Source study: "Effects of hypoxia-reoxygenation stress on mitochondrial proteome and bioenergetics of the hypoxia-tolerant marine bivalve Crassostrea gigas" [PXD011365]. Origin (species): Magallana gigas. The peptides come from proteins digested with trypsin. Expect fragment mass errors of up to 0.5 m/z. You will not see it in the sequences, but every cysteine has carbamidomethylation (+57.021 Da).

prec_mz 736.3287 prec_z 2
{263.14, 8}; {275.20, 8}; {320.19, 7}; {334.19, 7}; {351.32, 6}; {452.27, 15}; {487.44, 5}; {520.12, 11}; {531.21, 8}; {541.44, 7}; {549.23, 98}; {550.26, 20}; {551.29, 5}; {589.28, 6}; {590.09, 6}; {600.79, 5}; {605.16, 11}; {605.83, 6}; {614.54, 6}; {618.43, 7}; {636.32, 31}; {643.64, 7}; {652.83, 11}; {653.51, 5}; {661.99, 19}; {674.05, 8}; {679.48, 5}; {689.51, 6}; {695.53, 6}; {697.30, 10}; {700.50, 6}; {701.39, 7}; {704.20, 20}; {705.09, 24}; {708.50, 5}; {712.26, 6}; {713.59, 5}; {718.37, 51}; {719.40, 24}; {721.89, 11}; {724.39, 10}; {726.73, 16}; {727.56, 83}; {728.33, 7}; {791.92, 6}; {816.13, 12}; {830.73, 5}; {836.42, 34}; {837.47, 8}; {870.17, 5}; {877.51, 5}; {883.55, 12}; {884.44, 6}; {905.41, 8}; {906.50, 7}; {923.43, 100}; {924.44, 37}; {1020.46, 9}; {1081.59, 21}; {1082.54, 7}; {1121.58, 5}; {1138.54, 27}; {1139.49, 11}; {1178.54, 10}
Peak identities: 351.32 = y3, 452.27 = y4, 679.48 = y6, 883.55 = y8, 1081.59 = y10, 541.44 = y10++, 1138.54 = y11, 263.14 = b2, 589.28 = b6, 1020.46 = b10, 727.56 = parent-H2O++, 884.44 = y8 isotope, 1082.54 = y10 isotope, 1139.49 = y11 isotope
Suggested sequence: M(+15.99)DAGPTGM(+15.99)QVTFGK
Estimated confidence: 99%
Modified residues: oxidation on M1 and oxidation on M8
Formula: C61H98N16O22S2
Calculated monoisotopic mass: 1470.6483 Da
Protein: Secreted protein (A0A8W8LQX9)
Residues: 65-78
Protein's organism: Magallana gigas
Precursor neutral mass: 1470.643 Da